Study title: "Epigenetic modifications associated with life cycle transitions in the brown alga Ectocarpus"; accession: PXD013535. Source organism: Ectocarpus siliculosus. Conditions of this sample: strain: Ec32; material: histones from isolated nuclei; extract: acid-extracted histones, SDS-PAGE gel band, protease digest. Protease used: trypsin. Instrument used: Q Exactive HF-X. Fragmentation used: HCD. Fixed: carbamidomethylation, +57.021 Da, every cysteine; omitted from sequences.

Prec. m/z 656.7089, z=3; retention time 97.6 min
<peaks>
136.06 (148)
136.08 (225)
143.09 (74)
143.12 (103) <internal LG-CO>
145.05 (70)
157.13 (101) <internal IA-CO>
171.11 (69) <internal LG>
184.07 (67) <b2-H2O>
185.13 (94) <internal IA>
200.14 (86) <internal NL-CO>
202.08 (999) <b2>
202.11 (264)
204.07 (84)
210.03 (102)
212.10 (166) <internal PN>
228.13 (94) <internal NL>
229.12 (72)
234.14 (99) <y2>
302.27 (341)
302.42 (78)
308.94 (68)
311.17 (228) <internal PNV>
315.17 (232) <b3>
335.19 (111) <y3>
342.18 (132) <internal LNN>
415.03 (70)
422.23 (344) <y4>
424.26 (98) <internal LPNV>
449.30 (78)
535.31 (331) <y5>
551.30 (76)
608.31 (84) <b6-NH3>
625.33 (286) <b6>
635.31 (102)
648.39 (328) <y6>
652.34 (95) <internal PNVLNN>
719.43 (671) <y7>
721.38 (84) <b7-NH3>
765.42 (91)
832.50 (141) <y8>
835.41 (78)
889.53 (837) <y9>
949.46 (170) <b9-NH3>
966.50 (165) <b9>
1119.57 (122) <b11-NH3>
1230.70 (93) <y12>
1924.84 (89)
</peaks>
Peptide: SNLPNVLNNLGIAILSTSK
Match probability: 0.99
Modified residues: none
Error: -0.1 ppm
Bond coverage: 13 of 18
Protein: 30S ribosomal protein S8 (rps8, D1J739)
Location: 92-110
Precursor neutral mass: 1967.105 Da